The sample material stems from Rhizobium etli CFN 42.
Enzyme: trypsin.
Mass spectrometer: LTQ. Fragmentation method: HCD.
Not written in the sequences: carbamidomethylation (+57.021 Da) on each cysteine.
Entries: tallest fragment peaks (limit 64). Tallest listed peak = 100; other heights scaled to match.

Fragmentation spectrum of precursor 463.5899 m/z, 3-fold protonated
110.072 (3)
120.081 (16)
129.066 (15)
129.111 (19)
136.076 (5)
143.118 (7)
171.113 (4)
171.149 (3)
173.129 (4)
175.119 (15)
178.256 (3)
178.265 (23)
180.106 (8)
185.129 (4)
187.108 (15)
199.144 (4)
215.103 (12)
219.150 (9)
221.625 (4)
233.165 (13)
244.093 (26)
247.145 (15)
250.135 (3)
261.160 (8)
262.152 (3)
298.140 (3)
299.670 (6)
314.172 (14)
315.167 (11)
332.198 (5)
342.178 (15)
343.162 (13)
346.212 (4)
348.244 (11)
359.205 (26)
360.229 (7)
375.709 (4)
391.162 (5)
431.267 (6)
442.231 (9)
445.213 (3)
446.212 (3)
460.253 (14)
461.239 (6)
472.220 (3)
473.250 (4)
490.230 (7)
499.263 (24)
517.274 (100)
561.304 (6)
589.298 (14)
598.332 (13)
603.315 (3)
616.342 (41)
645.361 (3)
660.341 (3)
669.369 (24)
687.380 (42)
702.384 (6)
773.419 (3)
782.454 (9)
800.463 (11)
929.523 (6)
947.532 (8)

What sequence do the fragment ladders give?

The 3+ precursor at m/z 463.5899 corresponds to a neutral mass of 1387.748 Da.

y series | from C-terminus | start H2O + H+ (19.018):
y1 175.119: +156.101 = R
y2 262.152: +87.033 = S
y3 359.205: +97.053 = P
y4 460.253: +101.048 = T
y5 517.274: +57.021 = G
y6 616.342: +99.068 = V
y7 687.380: +71.038 = A
y8 800.463: +113.083 = L/I
y9 947.532: +147.069 = F
What is left from the last y ion to MH+: 441.22 = an unassigned stretch

From the N-terminus, the b series, with one proton (1.007) as its origin:
b? 129.066: +128.059 = possibly Q, or A + G (order not shown)
b? 244.093: +115.027 = D
b? 343.162: +99.069 = V
b? 442.231: +99.069 = V
b? 589.298: +147.067 = F
b? 702.384: +113.086 = L/I
b? 773.419: +71.035 = A

Result: {128.059}DVVFLAVGTPSR, incomplete where a mass is shown. L stands for leucine or isoleucine, which have the same mass.

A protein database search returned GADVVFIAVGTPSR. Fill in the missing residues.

GA weighs 128.059, for the gap of 128.059.
The whole peptide comes to 1387.746 Da, against 1387.748 measured.

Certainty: 99%
What each peak is: 120.08 is immonium F, 129.07 is b2, 143.12 is int AV-CO, 171.11 is int AV, 171.15 is int VV-CO, 175.12 is y1, 180.11 is y3²⁺, 185.13 is int IA, 187.11 is int DV-CO, 199.14 is int VV, 215.10 is int DV, 219.15 is int VF-CO, 221.63 is y4-H2O²⁺, 233.17 is int FI-CO, 244.09 is b3, 247.15 is int VF, 250.14 is y5-H2O²⁺, 261.16 is int FI, 262.15 is y2, 299.67 is y6-H2O²⁺, 314.17 is int DVV, 315.17 is a4, 332.20 is int FIA, 342.18 is y3-NH3, 343.16 is b4, 346.21 is int VVF, 359.21 is y3, 360.23 is int VFI, 431.27 is int VFIA, 442.23 is b5, 460.25 is y4, 461.24 is int DVVF, 499.26 is y5-H2O, 517.27 is y5, 561.30 is a6, 589.30 is b6, 598.33 is y6-H2O, 616.34 is y6, 669.37 is y7-H2O, 687.38 is y7, 702.38 is b7, 773.42 is b8, 782.45 is y8-H2O, 800.46 is y8, 947.53 is y9